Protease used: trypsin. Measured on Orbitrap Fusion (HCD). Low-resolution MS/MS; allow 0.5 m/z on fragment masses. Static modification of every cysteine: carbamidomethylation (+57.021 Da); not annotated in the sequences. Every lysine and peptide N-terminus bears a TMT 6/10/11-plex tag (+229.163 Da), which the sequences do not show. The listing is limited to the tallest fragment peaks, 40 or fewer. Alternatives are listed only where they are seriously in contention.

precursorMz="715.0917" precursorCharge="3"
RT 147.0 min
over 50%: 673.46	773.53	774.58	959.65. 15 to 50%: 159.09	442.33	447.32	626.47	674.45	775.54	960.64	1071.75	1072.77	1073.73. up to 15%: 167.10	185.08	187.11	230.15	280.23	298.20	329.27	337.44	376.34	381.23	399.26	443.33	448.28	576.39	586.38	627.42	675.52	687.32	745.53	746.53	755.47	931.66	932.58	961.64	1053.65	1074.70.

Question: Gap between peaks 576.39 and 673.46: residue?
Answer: The residue matching the gap of 97.07 is proline (P), residue mass 97.05.

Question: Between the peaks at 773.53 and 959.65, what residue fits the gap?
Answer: gap=186.12; residue=tryptophan (W); residue mass=186.08

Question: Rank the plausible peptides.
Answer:
- VLPSFWIPSLTPEAK	99%

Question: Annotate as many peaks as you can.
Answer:
- 673.46: y4
- 773.53: b5
- 959.65: b6
- 674.45: y4 M+1
- 1072.77: b7
- 159.09: imm W
- 960.64: b6 M+1
- 442.33: b2
- 1071.75: y8
- 1073.73: b7 M+1
- 447.32: y2
- 626.47: b4
- 376.34: y1
- 931.66: a6
- 576.39: y3
- 329.27: b1
- 337.44: y4^2
- 745.53: a5
- 443.33: b2 M+1
- 755.47: b5-18
- 1053.65: y8-18
- 448.28: y2 M+1
- 627.42: b4 M+1

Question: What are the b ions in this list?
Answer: b1, b2, b4, b5, b6 and b7.

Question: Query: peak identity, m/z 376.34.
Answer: At m/z 376.34: y1, corresponding to the last residue (K), charge 1+.

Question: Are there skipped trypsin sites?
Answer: The peptide contains none.